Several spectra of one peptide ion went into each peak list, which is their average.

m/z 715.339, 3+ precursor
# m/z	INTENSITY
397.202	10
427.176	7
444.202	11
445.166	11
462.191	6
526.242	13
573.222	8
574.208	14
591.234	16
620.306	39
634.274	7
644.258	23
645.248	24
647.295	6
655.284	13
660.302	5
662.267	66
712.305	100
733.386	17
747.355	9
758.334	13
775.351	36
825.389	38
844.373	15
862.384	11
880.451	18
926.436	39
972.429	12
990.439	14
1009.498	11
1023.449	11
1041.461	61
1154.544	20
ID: QAFDEAISQLDTLGEESYK
Est. probability: 99%
Modified residues: none; Chemical formula: C93H142N22O36; Cleavages seen: 13 of 18; Order not shown by the fragments: Q1-D4, S17-K19
Fragment ions: 397.202 (y3); 526.242 (y4); 655.284 (y5); 712.305 (y6); 825.389 (y7); 926.436 (y8); 1041.461 (y9); 1154.544 (y10); 462.191 (b4); 591.234 (b5); 662.267 (b6); 775.351 (b7); 862.384 (b8); 990.439 (b9); 1023.449 (y9-H2O); 445.166 (b4-NH3); 573.222 (b5-H2O); 574.208 (b5-NH3); 644.258 (b6-H2O); 645.248 (b6-NH3); 758.334 (b7-NH3); 844.373 (b8-H2O); 972.429 (b9-H2O); 634.274 (a6); 747.355 (a7); 444.202 (internal SQLD)

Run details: The specimen is from Zea mays. Dissociation method: CID.